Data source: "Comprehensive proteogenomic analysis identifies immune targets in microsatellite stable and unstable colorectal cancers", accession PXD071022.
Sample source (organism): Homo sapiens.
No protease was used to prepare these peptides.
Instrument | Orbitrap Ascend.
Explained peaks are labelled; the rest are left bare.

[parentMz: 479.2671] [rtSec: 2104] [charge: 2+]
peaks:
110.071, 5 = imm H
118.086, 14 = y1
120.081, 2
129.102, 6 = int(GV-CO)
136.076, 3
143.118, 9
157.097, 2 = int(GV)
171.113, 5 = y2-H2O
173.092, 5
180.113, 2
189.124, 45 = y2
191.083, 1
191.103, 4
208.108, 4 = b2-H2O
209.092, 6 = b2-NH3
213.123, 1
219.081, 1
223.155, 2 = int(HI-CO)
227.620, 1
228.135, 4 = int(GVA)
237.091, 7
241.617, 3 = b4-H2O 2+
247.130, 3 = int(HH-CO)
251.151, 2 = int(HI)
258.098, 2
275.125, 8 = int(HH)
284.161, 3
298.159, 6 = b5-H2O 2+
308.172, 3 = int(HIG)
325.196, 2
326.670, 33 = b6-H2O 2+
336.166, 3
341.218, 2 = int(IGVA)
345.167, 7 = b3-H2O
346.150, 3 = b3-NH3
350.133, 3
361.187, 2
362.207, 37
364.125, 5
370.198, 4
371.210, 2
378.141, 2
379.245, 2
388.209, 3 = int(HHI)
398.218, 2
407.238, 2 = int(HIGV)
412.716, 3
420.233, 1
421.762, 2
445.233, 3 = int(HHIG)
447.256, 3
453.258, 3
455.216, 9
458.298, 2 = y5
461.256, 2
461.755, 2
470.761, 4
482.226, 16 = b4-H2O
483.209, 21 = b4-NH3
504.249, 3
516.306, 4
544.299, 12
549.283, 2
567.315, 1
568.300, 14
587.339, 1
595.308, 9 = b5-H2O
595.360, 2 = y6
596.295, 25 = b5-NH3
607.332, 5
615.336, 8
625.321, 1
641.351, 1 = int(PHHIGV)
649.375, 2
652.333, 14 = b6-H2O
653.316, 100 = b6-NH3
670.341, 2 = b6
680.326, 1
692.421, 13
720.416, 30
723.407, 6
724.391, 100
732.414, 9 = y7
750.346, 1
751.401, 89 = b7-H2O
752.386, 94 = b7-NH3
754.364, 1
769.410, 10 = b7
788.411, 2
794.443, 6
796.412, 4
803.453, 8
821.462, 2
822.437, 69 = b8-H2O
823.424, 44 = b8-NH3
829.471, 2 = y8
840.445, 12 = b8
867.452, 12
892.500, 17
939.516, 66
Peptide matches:
* QPHHIGVAV | 99%
Mods: none
Calculated monoisotopic mass: 956.5192 Da
Precursor mass error: +0.5 ppm
Share of listed intensity explained: 60%
Taxon: Homo sapiens
Order not fixed by the main ion series: I5-G6
Probable co-eluting peptide: APRQPGLM(ox)A/2 at m/z 478.75, with y2 237.09, b3 325.20, b4 453.26, y5 504.25, b6 607.33, b7 720.42, y7 788.41, b8 867.45